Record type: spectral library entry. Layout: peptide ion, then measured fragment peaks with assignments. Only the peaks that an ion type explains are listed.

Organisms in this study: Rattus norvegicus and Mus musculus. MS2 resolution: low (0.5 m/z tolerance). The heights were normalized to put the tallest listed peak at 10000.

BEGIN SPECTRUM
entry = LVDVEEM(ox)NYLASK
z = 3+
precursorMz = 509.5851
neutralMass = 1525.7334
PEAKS
129.18|3902 <y1-H2O>
136.06|2720 <immonium Y>
185.13|10000 <a2>
213.22|3642 <b2>
234.12|6065 <y2>
305.18|9231 <y3>
328.27|5639 <b3>
418.24|6101 <y4>
427.32|2638 <b4>
474.08|4799 <b8 2+>
581.29|2280 <y5>
END SPECTRUM
Probability: 99%

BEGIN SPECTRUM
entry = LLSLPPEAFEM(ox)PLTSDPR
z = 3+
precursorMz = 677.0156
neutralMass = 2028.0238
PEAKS
174.98|799 <y1>
199.15|2196 <a2>
227.12|1300 <b2>
255.10|513 <y2-NH3>
272.09|10000 <y2>
296.11|1672 <b3-H2O>
314.15|1405 <b3>
393.25|397 <y7 2+>
409.18|564 <b4-H2O>
575.14|959 <y5>
785.34|3608 <y7>
786.39|1433 <y7 isotope>
801.85|757 <y14 2+>
821.41|352 <b8>
1061.41|385 <y9>
END SPECTRUM
Probability: 99%

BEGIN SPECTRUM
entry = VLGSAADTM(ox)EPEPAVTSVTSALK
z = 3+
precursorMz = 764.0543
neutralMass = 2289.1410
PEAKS
185.11|4177 <a2>
213.20|2183 <b2>
418.11|1665 <y4>
537.32|3464 <y11 2+>
614.38|2791 <b7>
618.32|1854 <y6>
705.27|5449 <y7>
706.41|2120 <y7 isotope>
715.34|2255 <b8>
806.44|6274 <y8>
807.47|3467 <y8 isotope>
905.50|2842 <y9>
976.49|3960 <y10>
991.37|2734 <b10>
992.29|1886 <b10 isotope>
1073.60|10000 <y11>
1074.53|4141 <y11 isotope>
1299.58|2651 <y13>
1300.76|2305 <y13 isotope>
END SPECTRUM
Probability: 99%

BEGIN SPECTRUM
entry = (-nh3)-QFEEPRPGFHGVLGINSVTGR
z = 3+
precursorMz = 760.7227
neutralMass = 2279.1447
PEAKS
175.05|806 <y1>
388.11|787 <b3>
519.19|1271 <y5>
604.66|2917 <b10 2+>
624.59|1176 <b11-NH3 2+ or b11-H2O 2+>
633.12|10000 <y6 or b11 2+>
682.78|4407 <b12 2+>
739.85|1560 <b13 2+>
746.23|1321 <y7>
768.37|871 <b14 2+>
803.32|7349 <y8>
804.27|4353 <y8 isotope>
882.19|1643 <y17 2+>
916.37|7603 <y9>
917.41|2815 <y9 isotope>
924.24|1122 <b8>
947.35|1121 <y18 2+>
1015.40|2222 <y10>
1016.55|790 <y10 isotope>
1071.41|7241 <b9>
1209.54|815 <y12>
1265.55|640 <b11>
END SPECTRUM
Probability: 99%

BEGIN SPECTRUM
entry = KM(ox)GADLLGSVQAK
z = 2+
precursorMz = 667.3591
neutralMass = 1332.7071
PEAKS
258.25|1382 <b2-H2O>
329.34|1728 <y3-NH3>
445.38|2271 <y4>
519.47|5331 <b5>
532.41|1188 <y5>
589.42|5758 <y6>
590.41|1862 <y6 isotope>
659.26|10000 <prec-NH3 2+>
702.46|4138 <y7>
745.49|3158 <b7>
815.62|5665 <y8>
816.73|2665 <y8 isotope>
871.53|1541 <b9-H2O>
988.75|2156 <b10>
1058.70|5736 <y11>
1059.87|1329 <y11 isotope>
1116.72|1422 <b11>
1205.77|3006 <y12>
END SPECTRUM
Probability: 99%

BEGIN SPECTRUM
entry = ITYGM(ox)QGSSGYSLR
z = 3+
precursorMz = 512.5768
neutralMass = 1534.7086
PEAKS
136.06|10000 <immonium Y>
215.20|4368 <b2>
375.17|2407 <y3>
538.19|3315 <y4>
595.25|6333 <y5>
596.32|1493 <y5 isotope>
682.19|3997 <y6>
769.26|1442 <y7>
826.37|3066 <y8>
827.51|1501 <y8 isotope>
END SPECTRUM
Probability: 99%